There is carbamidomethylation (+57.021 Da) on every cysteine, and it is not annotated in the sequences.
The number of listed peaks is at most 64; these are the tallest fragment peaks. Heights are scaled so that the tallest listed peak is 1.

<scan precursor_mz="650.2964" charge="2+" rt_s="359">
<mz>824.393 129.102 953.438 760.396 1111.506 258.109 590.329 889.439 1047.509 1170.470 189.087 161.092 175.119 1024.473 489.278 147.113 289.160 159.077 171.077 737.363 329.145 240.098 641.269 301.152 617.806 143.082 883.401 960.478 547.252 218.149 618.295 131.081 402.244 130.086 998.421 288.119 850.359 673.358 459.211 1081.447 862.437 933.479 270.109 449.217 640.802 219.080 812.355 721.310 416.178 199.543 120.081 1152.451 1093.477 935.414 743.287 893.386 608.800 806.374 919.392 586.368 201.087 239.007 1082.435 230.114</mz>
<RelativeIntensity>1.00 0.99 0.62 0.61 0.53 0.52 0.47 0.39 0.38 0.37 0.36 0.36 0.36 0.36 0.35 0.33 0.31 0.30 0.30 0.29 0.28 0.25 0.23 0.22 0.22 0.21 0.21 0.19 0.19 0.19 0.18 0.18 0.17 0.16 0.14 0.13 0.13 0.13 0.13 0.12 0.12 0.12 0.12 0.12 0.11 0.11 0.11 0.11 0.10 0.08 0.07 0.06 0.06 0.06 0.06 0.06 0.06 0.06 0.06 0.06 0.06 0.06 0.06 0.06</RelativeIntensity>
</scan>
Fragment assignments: y(1) (175.119), y(2) (289.160), y(3) (402.244), y(4) (489.278), y(5) (590.329), y(6) (737.363), y(7) (824.393), y(8) (953.438), y(9) (1024.473), y(10) (1111.506), b(2) (189.087), y(6)-CH4SO (673.358), y(7)-CH4SO (760.396), y(7)-H2O (806.374), y(8)-CH4SO (889.439), y(9)-CH4SO (960.478), y(10)-CH4SO (1047.509), y(10)-H2O^2 (547.252), b(2)-H2O (171.077), b(3)-H2O (258.109), b(4)-H2O (329.145), a(2) (161.092), p-CH4SO^2 (618.295), int(SA-CO) (131.081), int(SA) (159.077), int(AE) (201.087), int(SAE-H2O) (270.109), int(SAE) (288.119)
First choice: STSAESM(+15.99)TSLNR
Certainty: near certain, 99%
Modifications: oxidation on M7
Elemental formula: C49H86N16O23S
Monoisotopic mass: 1298.5772 Da
Precursor mass error: +0.8 ppm
Bonds covered: 10 of 11
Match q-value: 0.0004
Protein's organism: Stylophora pistillata
Measured neutral mass: 1298.578 Da
Peptide ends: one end was not made by the enzyme
Order not shown by the fragments: S1-T2

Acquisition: Digest: trypsin. The method of fragmentation was HCD.